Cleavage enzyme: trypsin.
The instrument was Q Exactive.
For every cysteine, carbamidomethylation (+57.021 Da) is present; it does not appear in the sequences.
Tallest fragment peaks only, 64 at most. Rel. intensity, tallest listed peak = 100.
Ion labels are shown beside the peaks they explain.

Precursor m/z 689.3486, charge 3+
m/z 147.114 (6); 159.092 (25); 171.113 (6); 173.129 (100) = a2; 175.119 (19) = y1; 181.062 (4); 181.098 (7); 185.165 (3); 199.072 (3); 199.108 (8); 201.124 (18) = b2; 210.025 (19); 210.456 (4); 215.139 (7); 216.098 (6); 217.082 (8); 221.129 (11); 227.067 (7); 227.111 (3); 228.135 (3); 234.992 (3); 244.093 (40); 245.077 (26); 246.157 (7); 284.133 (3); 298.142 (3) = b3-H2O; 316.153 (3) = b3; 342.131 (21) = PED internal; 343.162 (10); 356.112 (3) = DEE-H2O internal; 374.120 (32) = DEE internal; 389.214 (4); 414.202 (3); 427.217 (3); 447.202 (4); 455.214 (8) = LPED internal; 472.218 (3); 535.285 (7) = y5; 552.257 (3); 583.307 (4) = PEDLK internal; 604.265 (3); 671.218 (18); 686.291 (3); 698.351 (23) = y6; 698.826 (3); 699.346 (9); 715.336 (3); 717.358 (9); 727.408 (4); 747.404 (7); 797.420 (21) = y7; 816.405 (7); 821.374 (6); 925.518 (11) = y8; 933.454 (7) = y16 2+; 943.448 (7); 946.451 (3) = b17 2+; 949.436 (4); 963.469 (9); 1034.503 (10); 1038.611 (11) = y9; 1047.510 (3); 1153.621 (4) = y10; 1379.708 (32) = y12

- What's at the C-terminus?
  R (arginine).

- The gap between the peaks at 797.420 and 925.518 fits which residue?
  gap=128.098; residue=lysine (K); residue mass=128.095

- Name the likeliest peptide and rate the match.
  {"TVDEELPEDLKVYTASTR": "high"}
Probably mixed in: DQVAFLQQYGHA (2+), giving b2 244.093, y3 284.133, b3 343.162, b4 414.202, y4 447.202, y7 816.405, y8 963.469, y9 1034.503